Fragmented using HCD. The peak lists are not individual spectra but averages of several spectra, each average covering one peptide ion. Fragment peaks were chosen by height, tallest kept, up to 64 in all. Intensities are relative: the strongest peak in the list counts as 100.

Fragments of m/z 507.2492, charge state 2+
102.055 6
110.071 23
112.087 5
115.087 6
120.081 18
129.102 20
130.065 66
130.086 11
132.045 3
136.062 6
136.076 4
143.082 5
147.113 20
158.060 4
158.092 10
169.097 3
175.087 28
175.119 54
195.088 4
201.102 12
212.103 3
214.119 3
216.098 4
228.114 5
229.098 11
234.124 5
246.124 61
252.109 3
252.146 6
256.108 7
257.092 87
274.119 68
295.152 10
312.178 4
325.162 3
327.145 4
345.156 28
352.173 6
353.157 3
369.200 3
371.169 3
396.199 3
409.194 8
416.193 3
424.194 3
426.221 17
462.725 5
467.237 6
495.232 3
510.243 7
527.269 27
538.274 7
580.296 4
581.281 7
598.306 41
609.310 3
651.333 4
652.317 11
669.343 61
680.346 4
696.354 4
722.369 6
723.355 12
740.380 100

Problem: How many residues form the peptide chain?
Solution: Its length is 10 residues.

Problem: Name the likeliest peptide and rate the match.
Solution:
- AW(ox)AAATGGHR (99%)

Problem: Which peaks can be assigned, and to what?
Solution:
- immonium H, 110.07
- immonium R-NH3, 112.09
- internal AA-CO, 115.09
- internal AA, 143.08
- y1-NH3, 158.09
- y1, 175.12
- internal GH, 195.09
- internal AAA, 214.12
- internal TGG, 216.10
- a2, 246.12
- internal GGH, 252.11
- b2-H2O, 256.11
- b2, 274.12
- y2-NH3, 295.15
- y2, 312.18
- b3-H2O, 327.15
- b3, 345.16
- y3-NH3, 352.17
- internal TGGH, 353.16
- y3, 369.20
- y4-NH3, 409.19
- b4, 416.19
- y4, 426.22
- y9-H2O++, 462.73
- y5-NH3, 510.24
- y5, 527.27
- y6-H2O, 580.30
- y6-NH3, 581.28
- y6, 598.31
- y7-H2O, 651.33
- y7-NH3, 652.32
- y7, 669.34
- y8-H2O, 722.37
- y8-NH3, 723.36
- y8, 740.38

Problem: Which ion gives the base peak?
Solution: At m/z 740.380: y8, corresponding to the last 8 residues (AAATGGHR), charge 1+.

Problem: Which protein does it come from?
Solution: Ketol-acid reductoisomerase (NADP(+)) (ilvC, P05793), residues 193 to 202.